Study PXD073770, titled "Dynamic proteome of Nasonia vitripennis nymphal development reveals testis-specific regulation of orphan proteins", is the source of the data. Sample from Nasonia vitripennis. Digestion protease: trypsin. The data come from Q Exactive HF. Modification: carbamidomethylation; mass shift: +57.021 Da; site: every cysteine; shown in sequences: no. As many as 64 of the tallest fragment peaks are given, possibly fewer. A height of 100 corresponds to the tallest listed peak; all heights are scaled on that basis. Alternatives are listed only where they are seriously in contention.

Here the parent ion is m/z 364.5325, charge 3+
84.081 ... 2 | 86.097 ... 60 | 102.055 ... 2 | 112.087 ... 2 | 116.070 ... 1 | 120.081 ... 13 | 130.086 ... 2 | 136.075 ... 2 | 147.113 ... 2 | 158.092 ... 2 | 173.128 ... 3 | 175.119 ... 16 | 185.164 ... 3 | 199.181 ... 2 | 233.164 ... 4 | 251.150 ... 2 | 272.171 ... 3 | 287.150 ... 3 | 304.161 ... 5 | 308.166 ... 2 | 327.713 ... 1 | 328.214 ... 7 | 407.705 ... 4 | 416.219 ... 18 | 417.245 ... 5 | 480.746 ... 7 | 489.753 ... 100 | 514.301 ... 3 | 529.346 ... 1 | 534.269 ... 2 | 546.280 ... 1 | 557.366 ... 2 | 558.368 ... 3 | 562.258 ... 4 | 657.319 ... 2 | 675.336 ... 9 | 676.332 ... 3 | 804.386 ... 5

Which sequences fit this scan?
LFREELER
Probability: 0.99

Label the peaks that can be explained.
175.119 y1; 304.161 y2; 417.245 y3; 416.219 y6++; 489.753 y7++; 158.092 y1-NH3; 657.319 y5-H2O; 407.705 y6-NH3++; 480.746 y7-H2O++; 233.164 a2; 562.258 int(FREE); 86.097 immonium L/I; 102.055 immonium E; 112.087 immonium R-NH3; 120.081 immonium F

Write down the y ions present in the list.
y1, y2, y3, y6 and y7.

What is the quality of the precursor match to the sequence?
With a calculated m/z of 364.5330, the error comes to -1.3 ppm.

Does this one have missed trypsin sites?
Missed cleavages: 1; C-terminal to R3.